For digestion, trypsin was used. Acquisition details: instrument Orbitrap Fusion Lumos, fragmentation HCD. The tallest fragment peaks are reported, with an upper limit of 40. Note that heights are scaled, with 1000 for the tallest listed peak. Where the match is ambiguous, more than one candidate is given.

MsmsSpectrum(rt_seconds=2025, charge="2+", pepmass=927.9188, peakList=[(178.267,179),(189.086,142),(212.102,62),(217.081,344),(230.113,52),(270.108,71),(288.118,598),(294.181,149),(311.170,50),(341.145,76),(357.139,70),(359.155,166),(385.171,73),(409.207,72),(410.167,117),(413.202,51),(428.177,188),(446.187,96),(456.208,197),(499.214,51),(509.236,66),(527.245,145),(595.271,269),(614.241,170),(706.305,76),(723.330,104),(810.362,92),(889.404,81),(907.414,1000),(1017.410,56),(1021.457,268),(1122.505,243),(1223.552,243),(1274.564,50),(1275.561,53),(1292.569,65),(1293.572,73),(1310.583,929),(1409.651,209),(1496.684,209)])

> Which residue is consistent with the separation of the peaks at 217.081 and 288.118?
The difference is 71.037, which corresponds to alanine (A), residue mass 71.037.

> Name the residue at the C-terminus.
It is lysine (K).

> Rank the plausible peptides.
SEAASVSTTNPSQGEDFK (prob. 0.99)

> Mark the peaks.
907.414 y8; 1310.583 y12; 288.118 b3; 217.081 b2; 595.271 y5; 1021.457 y9; 1122.505 y10; 1223.552 y11; 1409.651 y13; 1496.684 y14; 428.177 b5-H2O; 614.241 internal PSQGED; 359.155 b4; 294.181 y2; 527.245 b6-H2O; 189.086 a2; 723.330 y6; 446.187 b5; 810.362 y7; 889.404 y8-H2O; 706.305 y6-NH3; 341.145 b4-H2O; 1293.572 y12-H2O+i; 409.207 y3; 270.108 b3-H2O; 1292.569 y12-H2O; 212.102 internal NP; 230.113 internal AAS; 499.214 internal PSQGE

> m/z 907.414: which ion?
m/z: 907.414 | Ion: y8 | Description: the last 8 residues (PSQGEDFK), charge 1+

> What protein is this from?
Neural cell adhesion molecule 1 (NCAM1, A0A2I3NI70, Papio anubis), residues 1077 to 1094.

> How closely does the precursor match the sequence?
m/z calculated: 927.9212. Resulting error: -2.6 ppm.